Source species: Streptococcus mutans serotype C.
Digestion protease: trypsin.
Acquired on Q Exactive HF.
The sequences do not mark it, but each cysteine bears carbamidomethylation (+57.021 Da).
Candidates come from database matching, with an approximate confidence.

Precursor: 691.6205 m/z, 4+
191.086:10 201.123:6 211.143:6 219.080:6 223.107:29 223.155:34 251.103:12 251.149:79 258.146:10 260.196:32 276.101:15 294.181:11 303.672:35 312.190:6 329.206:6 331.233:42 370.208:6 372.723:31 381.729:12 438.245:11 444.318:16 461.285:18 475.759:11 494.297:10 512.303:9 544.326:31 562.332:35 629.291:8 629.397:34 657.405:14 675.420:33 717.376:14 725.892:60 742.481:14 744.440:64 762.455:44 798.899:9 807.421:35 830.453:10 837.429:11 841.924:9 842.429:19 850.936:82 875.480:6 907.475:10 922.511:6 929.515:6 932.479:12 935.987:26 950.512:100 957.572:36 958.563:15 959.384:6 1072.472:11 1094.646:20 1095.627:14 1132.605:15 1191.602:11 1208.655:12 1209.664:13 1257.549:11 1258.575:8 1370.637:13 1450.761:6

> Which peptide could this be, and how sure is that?
HLPLTLSMGISYGNANHSQIGQIALK [99%]

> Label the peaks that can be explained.
950.512 is b9; 850.936 is y16(2+); 251.149 is b2; 744.440 is b7-H2O; 725.892 is y14(2+); 762.455 is b7; 331.233 is y3; 957.572 is y9; 562.332 is b5; 807.421 is y15(2+); 629.397 is y6; 223.155 is a2; 675.420 is b6; 260.196 is y2; 372.723 is b7-H2O(2+); 544.326 is b5-H2O; 223.107 is internal SY-CO; 935.987 is y18(2+); 842.429 is y16-NH3(2+); 461.285 is b4; 444.318 is y4; 276.101 is internal SMG; 1132.605 is b11-H2O; 742.481 is y7; 657.405 is b6-H2O; 717.376 is y14-NH3(2+); 381.729 is b7(2+); 251.103 is internal SY; 438.245 is b8-H2O(2+); 294.181 is internal PLT-H2O; 475.759 is b9(2+); 907.475 is y17(2+); 258.146 is internal GIS; 191.086 is internal SM-CO; 798.899 is y15-NH3(2+); 841.924 is y16-H2O(2+); 512.303 is internal PLTLS; 211.143 is internal LP; 219.080 is internal SM; 1450.761 is y14; 201.123 is internal LS; 312.190 is internal PLT; 370.208 is internal GQIA; 329.206 is b6-H2O(2+); 922.511 is a9; 875.480 is b8-H2O

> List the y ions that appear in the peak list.
y2, y3, y4, y6, y7, y9, y14, y15, y16, y17 and y18.

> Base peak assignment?
The peak at m/z 950.512 belongs to b9, i.e. the first 9 residues (HLPLTLSMG), charge 1+.

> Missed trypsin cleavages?
No, none.